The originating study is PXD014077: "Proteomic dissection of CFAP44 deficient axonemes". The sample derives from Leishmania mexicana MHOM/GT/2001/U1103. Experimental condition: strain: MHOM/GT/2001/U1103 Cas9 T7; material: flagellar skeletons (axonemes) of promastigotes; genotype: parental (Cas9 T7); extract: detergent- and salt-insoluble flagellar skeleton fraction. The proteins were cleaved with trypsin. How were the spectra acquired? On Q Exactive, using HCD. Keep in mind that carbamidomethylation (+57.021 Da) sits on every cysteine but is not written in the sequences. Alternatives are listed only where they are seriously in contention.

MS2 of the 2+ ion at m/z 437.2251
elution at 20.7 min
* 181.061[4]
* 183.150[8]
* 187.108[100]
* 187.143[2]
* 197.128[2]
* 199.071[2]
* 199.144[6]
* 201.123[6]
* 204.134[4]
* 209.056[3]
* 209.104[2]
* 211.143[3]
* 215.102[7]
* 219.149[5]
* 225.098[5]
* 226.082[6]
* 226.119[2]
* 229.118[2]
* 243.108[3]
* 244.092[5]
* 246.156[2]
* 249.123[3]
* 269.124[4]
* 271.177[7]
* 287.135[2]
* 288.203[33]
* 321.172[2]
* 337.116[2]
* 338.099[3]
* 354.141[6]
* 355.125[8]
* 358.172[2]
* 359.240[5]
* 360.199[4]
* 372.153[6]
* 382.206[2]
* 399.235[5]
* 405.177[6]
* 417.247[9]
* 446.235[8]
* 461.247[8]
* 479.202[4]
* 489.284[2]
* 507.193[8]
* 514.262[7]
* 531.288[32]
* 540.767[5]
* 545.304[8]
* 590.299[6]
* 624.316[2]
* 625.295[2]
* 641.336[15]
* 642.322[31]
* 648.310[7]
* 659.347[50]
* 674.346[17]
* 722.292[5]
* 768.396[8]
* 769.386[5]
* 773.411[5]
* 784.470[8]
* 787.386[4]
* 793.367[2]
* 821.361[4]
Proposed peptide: DVQNEIR
Match probability: 0.99
Mods: none
Formula: C35H60N12O14
Error: +0.5 ppm
Matched intensity: 60%
Bond coverage: 4 of 6
Species: Leishmania mexicana
Precursor neutral mass: 872.436 Da
Residues the ladder does not order: D1-V2, I6-R7
Labelled peaks:
mz,ion
187.11,a2
215.10,b2
226.08,internal NE-18
243.11,internal QN
244.09,internal NE
271.18,y2-17
288.20,y2
321.17,y5-18^2
354.14,internal QNE-18
372.15,internal QNE
399.24,y3-18
417.25,y3
514.26,y4-17
531.29,y4
641.34,y5-18
642.32,y5-17
659.35,y5